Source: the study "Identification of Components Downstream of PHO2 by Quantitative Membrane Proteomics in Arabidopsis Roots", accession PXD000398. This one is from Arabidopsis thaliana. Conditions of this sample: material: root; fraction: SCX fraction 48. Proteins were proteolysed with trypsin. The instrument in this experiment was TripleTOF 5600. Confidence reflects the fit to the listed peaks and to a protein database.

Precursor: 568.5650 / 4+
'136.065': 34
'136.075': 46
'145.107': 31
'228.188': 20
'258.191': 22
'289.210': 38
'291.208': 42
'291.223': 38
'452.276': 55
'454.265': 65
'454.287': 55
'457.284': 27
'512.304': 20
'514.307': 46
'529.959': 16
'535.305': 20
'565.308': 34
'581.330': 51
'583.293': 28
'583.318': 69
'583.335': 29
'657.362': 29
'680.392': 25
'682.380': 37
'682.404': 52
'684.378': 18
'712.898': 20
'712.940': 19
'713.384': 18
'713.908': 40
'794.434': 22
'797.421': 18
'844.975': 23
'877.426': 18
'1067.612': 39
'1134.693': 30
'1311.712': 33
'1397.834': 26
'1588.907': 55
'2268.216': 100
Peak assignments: 291.208 y1 +K[iTRAQ4plex] | 454.287 y2 +Y | 583.318 y3 +E | 682.380 y4 +V | 258.191 b1 +[iTRAQ4plex]-I | 457.284 b3 +QA | 514.307 b4 +G | 682.404 b6 +PA | 797.421 b7 +D | 535.305 b8^2 +K[iTRAQ4plex] | 657.362 b10^2 +PM[Oxidation] | 713.908 b11^2 +I | 844.975 b13^2 +YV | 565.308 y3-18 | 136.075 imm Y
Leading candidate: [iTRAQ4plex]-IQAGPADK[iTRAQ4plex]PM[Oxidation]IYVEYK[iTRAQ4plex]
Conf.: secure
Alternative assignments: none
Elemental formula: C96[13C]9H167N22[15N]3O28S; Calculated mass: 2270.2346 Da; Share of listed intensity explained: 40%; Measured neutral mass: 2270.231 Da